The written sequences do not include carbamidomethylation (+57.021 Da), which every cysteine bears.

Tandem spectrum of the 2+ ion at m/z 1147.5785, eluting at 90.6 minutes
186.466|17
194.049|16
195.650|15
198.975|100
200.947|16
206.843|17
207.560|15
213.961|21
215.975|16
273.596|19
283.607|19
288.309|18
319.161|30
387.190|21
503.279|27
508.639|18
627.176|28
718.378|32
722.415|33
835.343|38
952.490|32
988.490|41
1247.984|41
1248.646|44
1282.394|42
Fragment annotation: y3 +DGK = 319.161; y5 +AL = 503.279; y10 = 988.490; y12 +FI = 1248.646
Best match: LGTGLDDLNFFIGDEALALDGK - low, 60%
Precursor neutral mass: 2293.142 Da

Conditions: Sample from Schistosoma mansoni. The sample: material: esophageal fragment of adult worm; time: adult, 45 days after mouse infection. Proteins were proteolysed with trypsin. Run on Q Exactive HF.